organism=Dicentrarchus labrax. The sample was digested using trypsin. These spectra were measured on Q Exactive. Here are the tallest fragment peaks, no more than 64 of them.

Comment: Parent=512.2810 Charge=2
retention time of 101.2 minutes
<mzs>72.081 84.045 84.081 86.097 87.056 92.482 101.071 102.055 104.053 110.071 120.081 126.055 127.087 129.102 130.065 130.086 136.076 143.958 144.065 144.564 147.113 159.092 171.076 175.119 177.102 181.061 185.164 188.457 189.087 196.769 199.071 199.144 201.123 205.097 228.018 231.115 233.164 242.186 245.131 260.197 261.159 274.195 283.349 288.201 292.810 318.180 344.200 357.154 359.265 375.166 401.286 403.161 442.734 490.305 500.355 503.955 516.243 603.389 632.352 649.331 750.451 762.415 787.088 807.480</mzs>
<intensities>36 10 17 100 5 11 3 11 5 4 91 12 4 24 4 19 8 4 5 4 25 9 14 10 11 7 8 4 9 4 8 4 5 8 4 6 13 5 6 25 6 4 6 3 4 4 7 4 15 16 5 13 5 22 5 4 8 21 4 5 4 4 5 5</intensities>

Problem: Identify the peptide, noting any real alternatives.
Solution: ESGFLMVLK (near certain)

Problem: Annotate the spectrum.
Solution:
- L/I immonium, 86.097
- F immonium, 120.081
- V immonium, 72.081
- y1, 147.113
- y2, 260.197
- y1-H2O, 129.102
- y4, 490.305
- y5, 603.389
- y1-NH3, 130.086
- K-NH3 immonium, 84.081
- y3, 359.265
- b4-H2O, 403.161
- int(FL-CO), 233.164
- int(GF-CO), 177.102
- a1, 102.055
- E-H2O immonium, 84.045
- a2, 189.087
- b2-H2O, 199.071
- b5-H2O, 516.243
- int(GF), 205.097
- int(LMV), 344.200
- int(MV), 231.115
- int(LM), 245.131
- int(FL), 261.159
- y2-H2O, 242.186
- y7, 807.480
- M immonium, 104.053
- int(GFL), 318.180
- y6, 750.451

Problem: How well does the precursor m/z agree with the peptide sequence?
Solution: The calculated m/z is 512.2808, so the error is +0.4 ppm.